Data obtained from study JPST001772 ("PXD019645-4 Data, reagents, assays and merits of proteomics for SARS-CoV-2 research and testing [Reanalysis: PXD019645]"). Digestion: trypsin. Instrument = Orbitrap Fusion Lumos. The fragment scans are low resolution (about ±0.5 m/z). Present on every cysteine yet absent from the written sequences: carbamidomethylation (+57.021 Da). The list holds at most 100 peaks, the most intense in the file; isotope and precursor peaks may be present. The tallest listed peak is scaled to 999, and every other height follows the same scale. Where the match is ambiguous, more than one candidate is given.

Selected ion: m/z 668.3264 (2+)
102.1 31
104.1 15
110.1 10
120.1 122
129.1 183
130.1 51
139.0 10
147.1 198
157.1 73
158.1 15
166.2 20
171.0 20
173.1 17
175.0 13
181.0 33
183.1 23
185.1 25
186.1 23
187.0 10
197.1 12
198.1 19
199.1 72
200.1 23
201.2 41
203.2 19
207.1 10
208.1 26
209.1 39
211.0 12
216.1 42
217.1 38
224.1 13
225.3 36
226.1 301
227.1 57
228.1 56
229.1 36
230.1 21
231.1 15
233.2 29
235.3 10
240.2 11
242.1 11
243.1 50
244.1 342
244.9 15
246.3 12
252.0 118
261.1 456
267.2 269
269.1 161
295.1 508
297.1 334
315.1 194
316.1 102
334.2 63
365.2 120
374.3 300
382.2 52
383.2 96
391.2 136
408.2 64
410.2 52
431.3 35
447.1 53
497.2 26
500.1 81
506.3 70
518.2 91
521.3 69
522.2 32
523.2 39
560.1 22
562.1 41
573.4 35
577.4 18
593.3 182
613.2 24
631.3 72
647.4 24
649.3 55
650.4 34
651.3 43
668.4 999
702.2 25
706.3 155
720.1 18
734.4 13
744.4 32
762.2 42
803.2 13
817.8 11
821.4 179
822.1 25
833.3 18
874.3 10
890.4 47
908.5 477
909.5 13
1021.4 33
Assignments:
- y1 +K, 147.1
- y3 +ML, 391.2
- y4 +D, 506.3
- y5 +S, 593.3
- y6 +I, 706.3
- y7 +D, 821.4
- y8 +S, 908.5
- y9 +L, 1021.4
- b2 +EN, 244.1
- b3 +A, 315.1
- y1-H2O, 129.1
- y2-H2O, 242.1
- y2-NH3, 243.1
- y8-H2O, 890.4
- b2-H2O, 226.1
- b3-H2O, 297.1
- b4-H2O, 410.2
- b5-H2O, 497.2
- b6-NH3, 613.2
- a1, 102.1
- a2, 216.1
- imm(M), 104.1
- y8+i, 909.5
Likeliest peptide: ENALSDISDMLK 0.99
Modified residues: none
Molecular formula: C55H94N14O22S
Share of listed intensity explained: 37%
Neutral mass: 1334.638 Da